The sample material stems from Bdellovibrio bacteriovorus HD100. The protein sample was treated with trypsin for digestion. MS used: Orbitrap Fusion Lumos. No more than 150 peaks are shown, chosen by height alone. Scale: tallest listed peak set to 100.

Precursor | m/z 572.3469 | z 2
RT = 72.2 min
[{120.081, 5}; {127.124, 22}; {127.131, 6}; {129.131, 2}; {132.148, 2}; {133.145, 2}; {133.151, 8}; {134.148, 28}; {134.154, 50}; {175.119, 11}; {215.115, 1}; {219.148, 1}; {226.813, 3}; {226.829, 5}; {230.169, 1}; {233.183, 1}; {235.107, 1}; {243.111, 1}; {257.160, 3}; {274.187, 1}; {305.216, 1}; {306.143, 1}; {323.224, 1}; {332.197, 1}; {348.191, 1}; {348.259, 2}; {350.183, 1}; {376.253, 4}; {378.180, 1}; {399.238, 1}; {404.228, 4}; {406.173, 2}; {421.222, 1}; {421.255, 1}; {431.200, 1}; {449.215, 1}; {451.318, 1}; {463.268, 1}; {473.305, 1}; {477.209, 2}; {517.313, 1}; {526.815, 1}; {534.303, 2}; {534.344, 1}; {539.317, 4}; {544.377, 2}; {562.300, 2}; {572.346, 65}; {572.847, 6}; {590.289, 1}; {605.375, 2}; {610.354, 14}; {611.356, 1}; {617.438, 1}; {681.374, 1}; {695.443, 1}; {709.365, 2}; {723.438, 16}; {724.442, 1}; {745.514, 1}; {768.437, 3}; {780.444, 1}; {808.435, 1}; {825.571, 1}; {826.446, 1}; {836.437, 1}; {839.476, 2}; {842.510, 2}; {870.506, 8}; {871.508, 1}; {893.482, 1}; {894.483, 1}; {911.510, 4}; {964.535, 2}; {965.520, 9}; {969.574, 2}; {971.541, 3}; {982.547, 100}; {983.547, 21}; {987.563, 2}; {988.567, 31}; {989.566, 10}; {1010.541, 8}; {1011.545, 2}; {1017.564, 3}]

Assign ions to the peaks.
175.119 y1, 274.187 y2, 421.255 y3, 534.344 y4, 605.375 y5, 768.437 y6, 376.253 b1, 539.317 b2, 610.354 b3, 723.438 b4, 870.506 b5, 969.574 b6, 257.160 y2-NH3, 404.228 y3-NH3, 517.313 y4-NH3, 348.259 a1, 695.443 a4, 842.510 a5, 572.346 p^2+, 332.197 internal-ALF, 348.191 internal-YAL, 120.081 F immonium, 305.216 intact tag, 127.124 tag reporter, 127.131 tag reporter, 129.131 tag reporter, 132.148 tag reporter, 133.145 tag reporter, 133.151 tag reporter, 134.148 tag reporter, 134.154 tag reporter, 572.847 p^2+ M+1, 611.356 b3 M+1, 724.442 b4 M+1, 871.508 b5 M+1

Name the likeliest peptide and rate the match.
[TMTpro]-AYALFVR, very strong

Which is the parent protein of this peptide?
Gliding motility protein (B9G79_07330, A0A1Z3N7G1), residues 46 to 52; it is shared, with other genes numbering 1.

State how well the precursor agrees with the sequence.
Computed m/z 572.3459, giving +1.7 ppm error.

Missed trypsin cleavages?
No missed cleavages.

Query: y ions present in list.
y1, y2, y3, y4, y5 and y6.